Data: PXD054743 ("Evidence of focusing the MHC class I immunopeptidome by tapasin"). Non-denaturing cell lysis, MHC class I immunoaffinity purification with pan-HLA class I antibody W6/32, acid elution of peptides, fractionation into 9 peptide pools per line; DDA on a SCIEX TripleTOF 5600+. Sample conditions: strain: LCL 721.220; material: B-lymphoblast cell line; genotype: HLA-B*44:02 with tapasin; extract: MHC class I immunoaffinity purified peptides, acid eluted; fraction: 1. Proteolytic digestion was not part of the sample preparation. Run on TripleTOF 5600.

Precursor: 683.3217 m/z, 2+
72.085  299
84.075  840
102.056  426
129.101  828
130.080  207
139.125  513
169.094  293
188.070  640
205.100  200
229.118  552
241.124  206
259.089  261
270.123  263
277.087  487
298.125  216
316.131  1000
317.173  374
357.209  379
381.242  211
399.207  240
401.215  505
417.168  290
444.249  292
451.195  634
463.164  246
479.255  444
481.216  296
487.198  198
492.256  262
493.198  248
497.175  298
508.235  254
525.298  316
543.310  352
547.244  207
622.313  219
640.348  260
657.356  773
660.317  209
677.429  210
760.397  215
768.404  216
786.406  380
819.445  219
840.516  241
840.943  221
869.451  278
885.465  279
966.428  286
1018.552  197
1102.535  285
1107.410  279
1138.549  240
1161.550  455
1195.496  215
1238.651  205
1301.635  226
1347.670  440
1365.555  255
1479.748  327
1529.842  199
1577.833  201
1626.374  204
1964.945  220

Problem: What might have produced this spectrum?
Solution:
#1 VEKSVNEVM[+15.9949]EW (near certain)

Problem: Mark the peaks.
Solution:
102.056: immonium E
205.100: y_1
229.118: b_2
316.131: y_2-H2O
357.209: b_3
444.249: b_4
463.164: y_3-H2O
508.235: b_9-NH3++
525.298: b_5-H2O
543.310: b_5
657.356: b_6
768.404: b_7-H2O
786.406: b_7
885.465: b_8
1161.550: b_10

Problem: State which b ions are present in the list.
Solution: b2, b3, b4, b5, b6, b7, b8 and b10.

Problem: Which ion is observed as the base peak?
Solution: It is y_2-H2O at m/z 316.131: the last 2 residues (EW), charge 1+ after loss of water.

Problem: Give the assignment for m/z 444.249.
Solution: Assignment for m/z 444.249: b_4, i.e. the first 4 residues (VEKS), charge 1+.